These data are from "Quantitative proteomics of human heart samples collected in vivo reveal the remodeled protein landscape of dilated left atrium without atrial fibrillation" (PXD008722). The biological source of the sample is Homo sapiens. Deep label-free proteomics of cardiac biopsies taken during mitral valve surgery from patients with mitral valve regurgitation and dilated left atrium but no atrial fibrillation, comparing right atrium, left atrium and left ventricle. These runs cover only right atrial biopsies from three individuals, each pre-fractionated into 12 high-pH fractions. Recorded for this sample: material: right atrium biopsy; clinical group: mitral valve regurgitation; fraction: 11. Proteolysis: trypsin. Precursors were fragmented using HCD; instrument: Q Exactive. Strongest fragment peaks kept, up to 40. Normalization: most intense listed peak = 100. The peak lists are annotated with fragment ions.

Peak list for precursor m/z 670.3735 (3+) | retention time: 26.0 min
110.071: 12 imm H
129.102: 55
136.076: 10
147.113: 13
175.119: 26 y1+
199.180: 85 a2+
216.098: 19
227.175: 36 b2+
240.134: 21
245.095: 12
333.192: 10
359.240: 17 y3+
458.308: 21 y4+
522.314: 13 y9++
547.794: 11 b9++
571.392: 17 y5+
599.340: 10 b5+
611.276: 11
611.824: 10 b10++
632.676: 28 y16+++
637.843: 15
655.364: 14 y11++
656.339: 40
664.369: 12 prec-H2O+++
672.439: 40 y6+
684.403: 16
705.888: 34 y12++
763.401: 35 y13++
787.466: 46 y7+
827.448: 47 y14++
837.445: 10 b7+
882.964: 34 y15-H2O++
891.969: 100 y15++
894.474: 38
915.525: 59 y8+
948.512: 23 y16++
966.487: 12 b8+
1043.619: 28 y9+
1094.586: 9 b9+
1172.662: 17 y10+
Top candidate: LLEKDTHEKQDTLVALR
Conf.: 99%
Molecular formula: C87H149N25O29
Precursor error: +1.7 ppm
Explained intensity: 76%
Bonds covered: 15 of 16
From protein: RUN and FYVE domain-containing protein 1 (RUFY1, Q96T51)
Protein positions: 437-453
Protein's organism: Homo sapiens